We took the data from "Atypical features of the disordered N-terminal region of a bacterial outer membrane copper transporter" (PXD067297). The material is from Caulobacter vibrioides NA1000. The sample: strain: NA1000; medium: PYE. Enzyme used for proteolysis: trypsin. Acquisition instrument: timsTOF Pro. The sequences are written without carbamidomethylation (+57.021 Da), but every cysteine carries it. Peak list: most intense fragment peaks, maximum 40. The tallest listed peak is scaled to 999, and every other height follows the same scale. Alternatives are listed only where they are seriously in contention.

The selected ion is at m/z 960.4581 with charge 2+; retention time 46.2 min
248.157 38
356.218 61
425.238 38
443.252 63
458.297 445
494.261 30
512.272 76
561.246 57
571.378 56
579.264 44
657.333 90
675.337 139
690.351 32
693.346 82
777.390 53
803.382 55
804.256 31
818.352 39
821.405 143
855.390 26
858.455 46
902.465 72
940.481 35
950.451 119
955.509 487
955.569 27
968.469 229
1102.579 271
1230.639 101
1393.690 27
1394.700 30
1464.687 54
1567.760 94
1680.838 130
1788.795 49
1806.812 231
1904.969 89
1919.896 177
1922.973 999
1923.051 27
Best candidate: VAM[Oxidation]GWDAAPFTVPDDIAK [0.55]
Precursor neutral mass: 1918.902 Da
Matched peaks:
y8: 858.455
y10: 1102.579
b5: 561.246
b8: 818.352
y9-H2O²⁺: 494.261